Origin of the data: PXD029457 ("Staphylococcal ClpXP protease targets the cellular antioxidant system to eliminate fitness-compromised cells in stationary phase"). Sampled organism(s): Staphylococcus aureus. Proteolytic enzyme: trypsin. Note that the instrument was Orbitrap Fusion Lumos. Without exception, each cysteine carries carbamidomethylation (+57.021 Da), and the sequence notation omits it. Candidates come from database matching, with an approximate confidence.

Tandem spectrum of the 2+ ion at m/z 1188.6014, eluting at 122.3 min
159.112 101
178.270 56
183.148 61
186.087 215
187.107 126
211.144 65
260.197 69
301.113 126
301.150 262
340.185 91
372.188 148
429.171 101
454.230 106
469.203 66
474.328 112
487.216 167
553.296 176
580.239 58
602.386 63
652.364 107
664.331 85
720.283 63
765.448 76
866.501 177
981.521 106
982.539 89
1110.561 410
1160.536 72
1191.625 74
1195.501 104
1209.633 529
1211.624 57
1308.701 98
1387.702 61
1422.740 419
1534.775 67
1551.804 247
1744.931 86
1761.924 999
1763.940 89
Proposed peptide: SVNADQPLENVVEDTYQTIIK, 0.99
Monoisotopic mass: 2375.1856 Da | Precursor error: +1.1 ppm | Share of listed intensity explained: 87% | Backbone bonds with an ion: 16 of 20 | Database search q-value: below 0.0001 | Protein match: Thymidylate kinase (tmk, P65248) | Position in protein: 180-200 | Taxon: Staphylococcus aureus
Peak assignments:
159.112 101 a2
178.270 56 ?
183.148 61 internal PL-CO
186.087 215 internal NA
187.107 126 b2
211.144 65 internal PL
260.197 69 y2
301.113 126 internal NAD
301.150 262 b3
340.185 91 internal PLE
372.188 148 b4
429.171 101 internal NADQ
454.230 106 internal DQPL
469.203 66 b5-H2O
474.328 112 y4
487.216 167 b5
553.296 176 internal PLENV
580.239 58 ?
602.386 63 y5
652.364 107 internal PLENVV
664.331 85 ?
720.283 63 ?
765.448 76 y6
866.501 177 y7
981.521 106 y8
982.539 89 ?
1110.561 410 y9
1160.536 72 ?
1191.625 74 y10-H2O
1195.501 104 ?
1209.633 529 y10
1211.624 57 ?
1308.701 98 y11
1387.702 61 ?
1422.740 419 y12
1534.775 67 y13-NH3
1551.804 247 y13
1744.931 86 ?
1761.924 999 y15
1763.940 89 ?